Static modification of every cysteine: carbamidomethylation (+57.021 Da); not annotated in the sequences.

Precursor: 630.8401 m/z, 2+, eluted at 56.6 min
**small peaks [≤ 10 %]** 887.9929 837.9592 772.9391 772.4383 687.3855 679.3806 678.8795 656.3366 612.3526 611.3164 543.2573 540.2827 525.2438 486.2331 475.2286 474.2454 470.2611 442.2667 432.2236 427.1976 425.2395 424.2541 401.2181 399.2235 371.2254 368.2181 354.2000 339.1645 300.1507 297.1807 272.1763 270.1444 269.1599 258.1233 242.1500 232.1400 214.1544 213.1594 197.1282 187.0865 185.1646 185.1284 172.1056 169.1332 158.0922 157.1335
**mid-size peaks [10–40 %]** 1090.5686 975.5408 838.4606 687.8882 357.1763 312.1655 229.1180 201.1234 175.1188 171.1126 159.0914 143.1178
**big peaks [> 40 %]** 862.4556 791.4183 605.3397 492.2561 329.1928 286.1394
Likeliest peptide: GLDLAWLYPGR [very high, 99%]
Modifications: none | Formula: C60H89N15O15 | Theoretical neutral mass: 1259.6663 Da | Species: Homo sapiens | Order taken from the database: G1-L2
What each peak is: y1 (175.1188), y2 (232.1400), y3 (329.1928), y4 (492.2561), y5 (605.3397), y6 (791.4183), y7 (862.4556), y8 (975.5408), y9 (1090.5686), b2 (171.1126), b3 (286.1394), b4 (399.2235), b5 (470.2611), b6 (656.3366), y1-NH3 (158.0922), y3-NH3 (312.1655), y4-H2O (474.2454), y4-NH3 (475.2286), a2 (143.1178), a4 (371.2254), a5 (442.2667), internal-LA-CO (157.1335), internal-LA (185.1284), internal-LD-CO (201.1234), internal-LD (229.1180), internal-AW (258.1233), internal-DLAW (486.2331), imm W (159.0914)

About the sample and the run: The sample under study is from Homo sapiens. Fragmentation by HCD.